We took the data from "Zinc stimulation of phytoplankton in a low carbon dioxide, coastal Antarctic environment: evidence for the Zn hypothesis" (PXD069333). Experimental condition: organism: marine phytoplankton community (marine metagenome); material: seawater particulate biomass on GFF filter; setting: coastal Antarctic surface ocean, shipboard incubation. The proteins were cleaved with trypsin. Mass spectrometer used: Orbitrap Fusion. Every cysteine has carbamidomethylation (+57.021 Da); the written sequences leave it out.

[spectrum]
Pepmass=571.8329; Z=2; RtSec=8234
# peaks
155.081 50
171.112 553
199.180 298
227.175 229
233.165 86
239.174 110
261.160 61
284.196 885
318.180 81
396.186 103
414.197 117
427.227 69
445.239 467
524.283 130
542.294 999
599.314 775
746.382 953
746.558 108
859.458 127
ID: GILLFGPPGSGK
Conf.: 99%
Precursor mass error: +1.5 ppm
Backbone bonds with an ion: 6 of 11
Precursor neutral mass: 1141.651 Da
Marked peaks: 542.294: y6, 746.382: y8, 284.196: b3, 599.314: y7, 171.112: b2, 445.239: y5, 199.180: internal IL-28, 227.175: internal IL, 524.283: y6-18, 859.458: y9, 396.186: internal PPGSG, 233.165: internal LF-28, 318.180: internal LFG, 427.227: y5-18, 261.160: internal LF, 155.081: internal GP